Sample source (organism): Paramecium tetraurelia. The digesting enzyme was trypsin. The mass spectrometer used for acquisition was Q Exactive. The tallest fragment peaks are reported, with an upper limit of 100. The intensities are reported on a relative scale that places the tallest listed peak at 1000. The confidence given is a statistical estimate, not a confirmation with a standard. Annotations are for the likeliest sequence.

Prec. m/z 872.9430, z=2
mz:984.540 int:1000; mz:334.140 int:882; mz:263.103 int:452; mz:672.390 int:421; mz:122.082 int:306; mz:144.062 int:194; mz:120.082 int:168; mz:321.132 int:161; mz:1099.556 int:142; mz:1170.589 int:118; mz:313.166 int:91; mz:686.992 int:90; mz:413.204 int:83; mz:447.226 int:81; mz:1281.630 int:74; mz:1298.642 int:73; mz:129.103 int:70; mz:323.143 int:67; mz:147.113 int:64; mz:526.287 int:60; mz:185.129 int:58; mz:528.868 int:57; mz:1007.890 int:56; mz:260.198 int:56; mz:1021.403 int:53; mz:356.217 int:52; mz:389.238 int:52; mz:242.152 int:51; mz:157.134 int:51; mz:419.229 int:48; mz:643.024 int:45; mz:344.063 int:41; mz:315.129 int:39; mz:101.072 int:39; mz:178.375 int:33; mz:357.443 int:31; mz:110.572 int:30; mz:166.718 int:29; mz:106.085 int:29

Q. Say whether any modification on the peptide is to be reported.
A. No reportable modification.

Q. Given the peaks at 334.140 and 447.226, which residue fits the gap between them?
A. The match is leucine or isoleucine (L/I): gap 113.086, residue mass 113.084.

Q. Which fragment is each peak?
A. [(101.07, "immonium Q"), (120.08, "immonium F"), (129.10, "y1-H2O"), (147.11, "y1"), (157.13, "int AL-CO"), (185.13, "int AL"), (242.15, "int LQ"), (260.20, "y2"), (263.10, "b2"), (315.13, "int QAD"), (334.14, "b3"), (389.24, "y3"), (413.20, "int PSVE"), (419.23, "a4"), (447.23, "b4"), (526.29, "int PSVEI"), (672.39, "y6"), (984.54, "y9"), (1099.56, "y10"), (1170.59, "y11"), (1281.63, "y12-NH3"), (1298.64, "y12")]

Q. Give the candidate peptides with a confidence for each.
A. FDALQADPNTPSVEIK [0.99]

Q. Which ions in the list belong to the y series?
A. y1, y2, y3, y6, y9, y10, y11 and y12.

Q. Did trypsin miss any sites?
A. Missed sites: 0.

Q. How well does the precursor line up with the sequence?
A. Referenced to the computed m/z of 872.9412, the error is +2.0 ppm.

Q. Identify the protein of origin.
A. Ribosomal protein L17 (GSPATT00003176001, A0DYU1), residues 172 to 187 (not unique: other genes encoding it, 1).